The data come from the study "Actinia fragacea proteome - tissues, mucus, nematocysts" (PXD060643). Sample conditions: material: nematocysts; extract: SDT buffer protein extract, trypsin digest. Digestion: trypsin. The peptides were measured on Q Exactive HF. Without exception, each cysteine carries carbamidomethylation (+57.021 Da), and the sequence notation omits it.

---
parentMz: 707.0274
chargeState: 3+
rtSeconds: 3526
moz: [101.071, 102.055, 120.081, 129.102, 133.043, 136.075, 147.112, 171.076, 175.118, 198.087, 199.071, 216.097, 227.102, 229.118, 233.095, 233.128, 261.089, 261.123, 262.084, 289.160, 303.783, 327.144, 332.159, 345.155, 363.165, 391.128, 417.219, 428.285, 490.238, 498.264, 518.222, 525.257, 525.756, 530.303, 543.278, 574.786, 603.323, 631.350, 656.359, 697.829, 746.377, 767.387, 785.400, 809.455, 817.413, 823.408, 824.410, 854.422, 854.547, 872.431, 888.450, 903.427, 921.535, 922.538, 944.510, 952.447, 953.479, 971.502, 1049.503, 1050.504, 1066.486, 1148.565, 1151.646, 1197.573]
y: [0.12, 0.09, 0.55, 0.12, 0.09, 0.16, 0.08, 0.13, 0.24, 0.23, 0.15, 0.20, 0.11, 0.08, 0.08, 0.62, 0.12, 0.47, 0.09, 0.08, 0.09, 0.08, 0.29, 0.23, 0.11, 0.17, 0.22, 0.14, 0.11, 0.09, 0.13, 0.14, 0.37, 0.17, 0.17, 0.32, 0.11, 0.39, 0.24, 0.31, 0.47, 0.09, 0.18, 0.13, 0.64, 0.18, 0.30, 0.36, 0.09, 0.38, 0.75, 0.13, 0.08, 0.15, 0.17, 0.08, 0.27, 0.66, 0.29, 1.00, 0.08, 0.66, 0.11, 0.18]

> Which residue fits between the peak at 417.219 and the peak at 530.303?
That is a gap of 113.084, so it matches leucine or isoleucine (L/I) (residue mass 113.084).

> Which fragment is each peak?
175.118: y1+
289.160: y2+
417.219: y3+
530.303: y4+
631.350: y5+
746.377: y6+
817.413: y7+
888.450: y8+
1148.565: y10+
574.786: y10++
543.278: b5+
656.359: b6+
785.400: b7+
872.431: b8+
971.502: b9+
767.387: b7-H2O+
854.422: b8-H2O+
229.118: internal-DL
233.128: internal-PY-CO
261.123: internal-PY
332.159: internal-PYA
518.222: internal-PYAAD
101.071: Q immonium
102.055: E immonium
136.075: Y immonium

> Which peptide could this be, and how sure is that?
KGEDLLESVPYAADTIQNR
ID confidence: 99%
Close rivals: -